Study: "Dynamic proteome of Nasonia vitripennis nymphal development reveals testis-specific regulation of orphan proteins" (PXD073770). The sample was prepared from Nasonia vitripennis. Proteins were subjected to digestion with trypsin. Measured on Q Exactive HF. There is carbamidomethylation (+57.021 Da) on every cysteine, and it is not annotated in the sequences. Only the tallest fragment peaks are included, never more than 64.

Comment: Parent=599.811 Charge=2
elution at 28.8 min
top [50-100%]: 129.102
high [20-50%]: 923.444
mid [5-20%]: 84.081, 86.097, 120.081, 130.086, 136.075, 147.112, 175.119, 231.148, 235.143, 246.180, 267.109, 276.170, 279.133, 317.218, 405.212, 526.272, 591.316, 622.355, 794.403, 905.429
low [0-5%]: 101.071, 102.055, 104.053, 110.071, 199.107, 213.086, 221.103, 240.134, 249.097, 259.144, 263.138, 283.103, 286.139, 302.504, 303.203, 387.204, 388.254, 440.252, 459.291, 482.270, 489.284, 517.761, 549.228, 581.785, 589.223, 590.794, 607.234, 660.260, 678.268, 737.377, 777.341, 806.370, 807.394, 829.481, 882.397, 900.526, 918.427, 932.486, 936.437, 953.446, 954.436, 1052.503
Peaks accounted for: y1 147.112 | y2 246.180 | y3 317.218 | y4 388.254 | y5 459.291 | y6 622.355 | y7 737.377 | y8 794.403 | y9 923.444 | y10 2+ 526.272 | b2 276.170 | b3 405.212 | b8 882.397 | b10 1052.503 | y1-H2O 129.102 | y1-NH3 130.086 | y9-H2O 905.429 | y10-NH3 2+ 517.761 | b2-NH3 259.144 | b3-H2O 387.204 | Imm-K-NH3 84.081 | Imm-E 102.055 | Imm-F 120.081 | Imm-Y 136.075
Candidate: FKEGDYAAAVK
Est. probability: 0.99
Modified residues: none; Formula: C55H83N13O17; Monoisotopic mass: 1197.6030 Da; Intensity explained: 71%; Backbone bonds with an ion: 10 of 10; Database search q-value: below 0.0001; Protein: Stress-induced-phosphoprotein 1 (100119701, A0A7M7G5E0); Position in protein: 380-390; Protein's organism: Nasonia vitripennis; Measured neutral mass: 1197.607 Da